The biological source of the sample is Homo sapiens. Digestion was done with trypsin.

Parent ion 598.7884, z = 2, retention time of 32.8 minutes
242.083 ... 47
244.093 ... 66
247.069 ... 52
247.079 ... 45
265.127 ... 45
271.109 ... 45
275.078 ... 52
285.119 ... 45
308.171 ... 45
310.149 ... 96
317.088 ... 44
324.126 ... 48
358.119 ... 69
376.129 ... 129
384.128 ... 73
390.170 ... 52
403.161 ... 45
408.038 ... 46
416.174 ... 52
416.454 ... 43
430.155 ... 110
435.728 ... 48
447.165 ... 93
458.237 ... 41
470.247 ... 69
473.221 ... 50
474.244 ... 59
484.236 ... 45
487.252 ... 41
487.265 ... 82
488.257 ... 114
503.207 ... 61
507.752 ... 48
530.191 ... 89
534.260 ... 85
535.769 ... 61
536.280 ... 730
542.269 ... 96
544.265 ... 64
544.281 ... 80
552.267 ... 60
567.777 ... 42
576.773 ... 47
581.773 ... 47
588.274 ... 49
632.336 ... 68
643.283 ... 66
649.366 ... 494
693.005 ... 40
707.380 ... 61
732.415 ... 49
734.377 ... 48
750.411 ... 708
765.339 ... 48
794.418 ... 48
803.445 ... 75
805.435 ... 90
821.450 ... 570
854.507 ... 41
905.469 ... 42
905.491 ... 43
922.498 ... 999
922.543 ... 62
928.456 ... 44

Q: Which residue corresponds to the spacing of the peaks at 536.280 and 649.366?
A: Between the peaks lies a gap of 113.086, matching leucine or isoleucine (L/I), for which the residue mass is 113.084.

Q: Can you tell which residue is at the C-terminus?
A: Lysine, K.

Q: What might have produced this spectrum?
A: [Carbamidomethyl]-GC[Carbamidomethyl]TATLGNFAK - high

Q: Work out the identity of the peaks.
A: 536.280 -> y5; 649.366 -> y6; 750.411 -> y7; 821.450 -> y8; 922.498 -> y9; 275.078 -> b2; 376.129 -> b3; 447.165 -> b4; 632.336 -> y6-NH3; 803.445 -> y8-H2O; 905.469 -> y9-NH3; 358.119 -> b3-H2O; 643.283 -> b6-H2O

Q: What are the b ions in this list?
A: b2, b3 and b4.

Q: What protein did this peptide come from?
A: Small ribosomal subunit protein uS5 (RPS2, P15880), residues 228 to 238.

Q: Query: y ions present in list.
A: y5, y6, y7, y8 and y9.